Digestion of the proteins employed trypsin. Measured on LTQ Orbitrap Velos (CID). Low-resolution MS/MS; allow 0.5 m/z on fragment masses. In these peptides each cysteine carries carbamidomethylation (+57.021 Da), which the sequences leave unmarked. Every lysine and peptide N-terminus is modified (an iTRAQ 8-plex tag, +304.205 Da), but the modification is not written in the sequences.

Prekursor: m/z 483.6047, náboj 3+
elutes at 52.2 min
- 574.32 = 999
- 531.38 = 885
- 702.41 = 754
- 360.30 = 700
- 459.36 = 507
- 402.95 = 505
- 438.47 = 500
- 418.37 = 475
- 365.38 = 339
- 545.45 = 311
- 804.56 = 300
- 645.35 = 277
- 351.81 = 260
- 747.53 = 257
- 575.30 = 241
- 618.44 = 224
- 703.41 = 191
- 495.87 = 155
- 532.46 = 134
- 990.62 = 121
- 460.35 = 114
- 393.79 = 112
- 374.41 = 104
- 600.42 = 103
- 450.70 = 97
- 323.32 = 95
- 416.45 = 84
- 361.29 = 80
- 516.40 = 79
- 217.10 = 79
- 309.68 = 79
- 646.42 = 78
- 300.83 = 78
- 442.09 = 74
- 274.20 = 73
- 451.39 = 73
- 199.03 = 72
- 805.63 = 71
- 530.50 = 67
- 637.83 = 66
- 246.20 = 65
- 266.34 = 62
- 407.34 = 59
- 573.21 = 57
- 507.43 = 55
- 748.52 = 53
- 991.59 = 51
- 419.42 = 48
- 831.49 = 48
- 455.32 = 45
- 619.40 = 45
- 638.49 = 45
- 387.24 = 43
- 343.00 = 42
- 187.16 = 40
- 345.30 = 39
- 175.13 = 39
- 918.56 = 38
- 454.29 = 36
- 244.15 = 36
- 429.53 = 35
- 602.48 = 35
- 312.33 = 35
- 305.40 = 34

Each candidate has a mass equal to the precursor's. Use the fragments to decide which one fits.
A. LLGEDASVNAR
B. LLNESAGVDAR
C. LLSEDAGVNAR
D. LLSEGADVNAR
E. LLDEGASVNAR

D

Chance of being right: 99%
Fragment assignments: 175.13 -> y1; 246.20 -> y2; 323.32 -> y6++; 351.81 -> y7++; 360.30 -> y3; 361.29 -> y3 isotope; 374.41 -> b4++; 393.79 -> b5-H2O++; 402.95 -> b5++; 416.45 -> y8++; 418.37 -> b1; 419.42 -> b1 isotope; 438.47 -> b6++; 450.70 -> y9-H2O++; 459.36 -> y4; 460.35 -> y4 isotope; 495.87 -> b7++; 516.40 -> y10++; 531.38 -> b2; 532.46 -> b2 isotope; 545.45 -> b8++; 574.32 -> y5; 575.30 -> y5 isotope; 600.42 -> b3-H2O; 602.48 -> b9++; 618.44 -> b3; 619.40 -> b3 isotope; 645.35 -> y6; 646.42 -> y6 isotope; 702.41 -> y7; 703.41 -> y7 isotope; 747.53 -> b4; 748.52 -> b4 isotope; 804.56 -> b5; 805.63 -> b5 isotope; 831.49 -> y8; 918.56 -> y9; 990.62 -> b7; 991.59 -> b7 isotope